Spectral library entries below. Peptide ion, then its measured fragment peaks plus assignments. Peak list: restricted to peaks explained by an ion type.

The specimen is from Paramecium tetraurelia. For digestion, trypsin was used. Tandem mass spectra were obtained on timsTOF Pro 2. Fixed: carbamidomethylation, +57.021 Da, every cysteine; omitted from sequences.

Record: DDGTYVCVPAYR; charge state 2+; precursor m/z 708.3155
136.07 22.6 <immonium Y>
231.06 7.9 <b2>
371.12 11.1 <b4-H2O>
389.12 10.6 <b4>
506.27 29.6 <y4>
534.17 11.1 <b5-H2O>
605.34 9.5 <y5>
765.36 100.0 <y6>
864.43 34.6 <y7>
1027.48 58.6 <y8>
Estimated probability: 0.99

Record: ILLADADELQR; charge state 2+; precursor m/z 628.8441
101.07 2.2 <immonium Q>
102.05 3.8 <immonium E>
157.13 6.6 <int(LA-CO)>
175.12 6.7 <y1>
185.13 7.7 <int(LA)>
199.18 63.5 <a2>
227.17 66.3 <b2>
298.21 2.2 <int(LLA)>
303.18 2.1 <y2>
340.26 7.5 <b3>
416.26 4.5 <y3>
545.30 12.2 <y4>
660.33 10.8 <y5>
731.37 30.9 <y6>
846.39 50.4 <y7>
917.43 72.4 <y8>
1030.51 100.0 <y9>
1143.59 5.7 <y10>
Estimated probability: 0.99

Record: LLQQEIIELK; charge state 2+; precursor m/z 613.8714
86.10 100.0 <immonium L/I>
101.07 26.5 <immonium Q>
102.06 5.4 <immonium E>
129.10 6.2 <y1-H2O>
130.09 3.0 <y1-NH3>
147.11 13.6 <y1>
199.18 73.6 <a2>
227.17 19.7 <b2>
242.15 4.1 <int(LQ)>
243.13 4.9 <int(EI)>
260.20 18.4 <y2>
355.23 5.0 <b3>
371.23 5.0 <y3-H2O>
389.24 23.8 <y3>
491.78 6.5 <y8-H2O^2>
499.25 4.6 <int(LQQE)>
502.32 20.1 <y4>
744.44 21.0 <y6>
855.48 23.3 <y7-NH3>
872.50 47.9 <y7>
983.54 35.3 <y8-NH3>
1000.56 37.8 <y8>
Estimated probability: 0.99

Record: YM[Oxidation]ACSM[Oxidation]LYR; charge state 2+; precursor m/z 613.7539
86.10 1.9 <immonium L/I>
136.08 44.1 <immonium Y>
175.12 10.9 <y1>
247.11 16.7 <b2-CH4SO>
311.11 20.3 <b2>
318.14 2.5 <b3-CH4SO>
338.18 3.5 <y2>
382.14 3.6 <b3>
451.27 2.7 <y3>
621.33 9.1 <y5-CH4SO>
685.33 10.9 <y5>
781.36 16.7 <y6-CH4SO>
845.36 14.2 <y6>
852.40 100.0 <y7-CH4SO>
916.40 61.0 <y7>
999.43 3.2 <y8-CH4SO>
Estimated probability: 0.99

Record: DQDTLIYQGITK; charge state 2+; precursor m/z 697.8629
129.10 12.9 <y1-H2O>
130.09 5.9 <y1-NH3>
136.08 11.8 <immonium Y>
147.11 24.8 <y1>
217.08 7.5 <int(DT)>
227.06 8.7 <b2-NH3>
244.09 51.7 <b2>
248.16 11.1 <y2>
359.12 18.8 <b3>
418.26 37.6 <y4>
442.15 54.0 <b4-H2O>
460.16 26.2 <b4>
529.30 12.7 <y5-NH3>
546.32 13.6 <y5>
709.38 100.0 <y6>
822.47 73.2 <y7>
935.55 35.3 <y8>
1151.63 58.1 <y10>
Estimated probability: 0.99